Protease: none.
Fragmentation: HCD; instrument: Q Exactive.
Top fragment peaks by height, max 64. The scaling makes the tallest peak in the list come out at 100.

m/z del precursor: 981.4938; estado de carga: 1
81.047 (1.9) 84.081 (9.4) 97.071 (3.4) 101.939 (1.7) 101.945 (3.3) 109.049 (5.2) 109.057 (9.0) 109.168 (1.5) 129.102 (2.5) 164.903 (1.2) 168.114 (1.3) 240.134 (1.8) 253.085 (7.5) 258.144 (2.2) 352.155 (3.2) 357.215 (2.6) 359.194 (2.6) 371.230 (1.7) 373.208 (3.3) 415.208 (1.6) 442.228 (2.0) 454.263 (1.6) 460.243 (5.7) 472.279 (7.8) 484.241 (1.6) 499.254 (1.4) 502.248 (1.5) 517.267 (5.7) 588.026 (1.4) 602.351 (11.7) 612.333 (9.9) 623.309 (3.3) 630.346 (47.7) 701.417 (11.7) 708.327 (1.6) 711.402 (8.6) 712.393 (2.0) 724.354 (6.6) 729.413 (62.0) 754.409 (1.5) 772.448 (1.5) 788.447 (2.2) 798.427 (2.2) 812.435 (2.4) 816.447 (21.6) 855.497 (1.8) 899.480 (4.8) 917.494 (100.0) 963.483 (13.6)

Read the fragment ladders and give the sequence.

For the precursor at m/z 981.4938 in charge state 1+, the neutral mass is 980.487 Da.

The y ions, taken from the C-terminus, build up from water plus a proton (19.018):
y2 253.085: +234.067 = a gap (could be C + M, or M(+15.99) + S, in either order)
y3 352.155: +99.070 = V
y(n) 623.309: +271.154 = a gap, left open
y(n) 724.354: +101.045 = T
Between the last y ion and the whole peptide (MH+): 257.14 = a gap (could be E + K, or R + T, in either order)

With a proton (1.007) as the starting point, the b ladder from the N-terminus reads:
b2 258.144: +257.137 = a gap (could be E + K, or R + T, in either order)
b3 359.194: +101.050 = T
b4 460.243: +101.049 = T
b5 517.267: +57.024 = G
b6 630.346: +113.079 = L/I
b7 729.413: +99.067 = V
b8 816.447: +87.034 = S
Whole peptide (MH+, less water) minus the last b ion: 147.04 = M(+15.99)

So far the sequence reads {257.137}TTGLVSM(+15.99), with masses in place of the unread parts. Mass does not tell L from I, so L stands for either.

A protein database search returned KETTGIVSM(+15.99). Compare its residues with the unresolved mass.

KE accounts for the 257.137 gap (calc. 257.138).
Calculated mass 980.485 Da; observed 980.487 Da.

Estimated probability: 99%
Peak labels: 84.081 [immonium K-NH3], 253.085 [y2], 258.144 [b2], 352.155 [y3], 357.215 [internal GIVS], 359.194 [b3], 371.230 [internal TGIV], 373.208 [internal TTGI], 442.228 [b4-H2O], 460.243 [b4], 499.254 [b5-H2O], 517.267 [b5], 602.351 [a6], 612.333 [b6-H2O], 623.309 [y6], 630.346 [b6], 701.417 [a7], 711.402 [b7-H2O], 712.393 [b7-NH3], 724.354 [y7], 729.413 [b7], 788.447 [a8], 798.427 [b8-H2O], 816.447 [b8], 917.494 [precursor-CH4SO], 963.483 [precursor-H2O]